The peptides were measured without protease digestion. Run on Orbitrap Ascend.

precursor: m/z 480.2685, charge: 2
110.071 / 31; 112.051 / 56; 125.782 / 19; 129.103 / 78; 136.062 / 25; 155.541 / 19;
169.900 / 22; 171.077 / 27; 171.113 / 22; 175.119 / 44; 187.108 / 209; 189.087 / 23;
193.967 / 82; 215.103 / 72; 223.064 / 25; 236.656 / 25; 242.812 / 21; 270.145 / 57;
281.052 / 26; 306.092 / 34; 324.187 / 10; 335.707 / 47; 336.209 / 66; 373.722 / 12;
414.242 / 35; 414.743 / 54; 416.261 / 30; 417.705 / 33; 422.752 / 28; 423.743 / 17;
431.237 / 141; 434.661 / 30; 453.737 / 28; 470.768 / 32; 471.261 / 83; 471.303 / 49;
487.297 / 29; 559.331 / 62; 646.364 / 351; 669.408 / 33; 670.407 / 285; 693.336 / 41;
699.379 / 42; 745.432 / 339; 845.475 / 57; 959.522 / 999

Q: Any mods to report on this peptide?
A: No, there is none to report.

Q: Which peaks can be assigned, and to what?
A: y1 175.119 | y4 431.237 | y5 559.331 | y6 646.364 | y7 745.432 | y8(2+) 422.752 | b2 215.103 | y8-NH3(2+) 414.242 | a2 187.108 | p-H2O(2+) 471.261 | p 959.522

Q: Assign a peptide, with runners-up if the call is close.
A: DVVSKAANR - very high

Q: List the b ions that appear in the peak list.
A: b2.